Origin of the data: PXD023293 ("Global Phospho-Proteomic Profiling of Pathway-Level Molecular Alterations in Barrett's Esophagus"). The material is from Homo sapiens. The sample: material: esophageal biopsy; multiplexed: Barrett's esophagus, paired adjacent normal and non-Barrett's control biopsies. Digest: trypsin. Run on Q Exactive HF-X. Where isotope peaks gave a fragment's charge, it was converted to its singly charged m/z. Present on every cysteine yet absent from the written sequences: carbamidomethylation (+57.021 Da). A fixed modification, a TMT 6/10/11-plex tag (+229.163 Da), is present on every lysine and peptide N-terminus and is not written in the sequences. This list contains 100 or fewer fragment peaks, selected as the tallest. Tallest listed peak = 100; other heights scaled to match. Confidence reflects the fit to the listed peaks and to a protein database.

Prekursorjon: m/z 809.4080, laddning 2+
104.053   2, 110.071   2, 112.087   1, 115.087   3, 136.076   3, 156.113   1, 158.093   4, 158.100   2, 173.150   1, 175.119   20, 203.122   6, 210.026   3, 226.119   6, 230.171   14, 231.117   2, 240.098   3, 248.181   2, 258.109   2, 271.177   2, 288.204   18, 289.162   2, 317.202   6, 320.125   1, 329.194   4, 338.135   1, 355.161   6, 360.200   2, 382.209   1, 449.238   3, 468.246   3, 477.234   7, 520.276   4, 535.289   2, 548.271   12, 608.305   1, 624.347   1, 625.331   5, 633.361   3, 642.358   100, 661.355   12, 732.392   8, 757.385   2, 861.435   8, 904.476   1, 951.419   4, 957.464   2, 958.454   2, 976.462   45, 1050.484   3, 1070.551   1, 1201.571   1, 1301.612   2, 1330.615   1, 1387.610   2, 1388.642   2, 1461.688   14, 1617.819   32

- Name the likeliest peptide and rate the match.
  SCALAEDPQELR
Confidence: very strong

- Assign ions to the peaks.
  175.119 y1, 288.204 y2, 642.358 y5, 757.385 y6, 957.464 y8, 1070.551 y9, 1301.612 y11, 317.202 b1, 477.234 b2, 548.271 b3, 661.355 b4, 732.392 b5, 861.435 b6, 976.462 b7, 1201.571 b9, 1330.615 b10, 158.093 y1-17, 271.177 y2-17, 624.347 y5-18, 625.331 y5-17, 958.454 b7-18, 449.238 a2, 520.276 a3, 633.361 a4, 1617.819 parent, 226.119 PQ internal, 240.098 QE-18 internal, 258.109 QE internal, 355.161 PQE internal, 468.246 PQEL internal, 112.087 imm. R-17, 230.171 tag ion

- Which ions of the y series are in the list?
  y1, y2, y5, y6, y8, y9 and y11.

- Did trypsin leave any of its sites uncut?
  No missed cleavages.

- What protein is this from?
  Cell division cycle and apoptosis regulator protein 1 (CCAR1, Q8IX12), residues 464 to 475.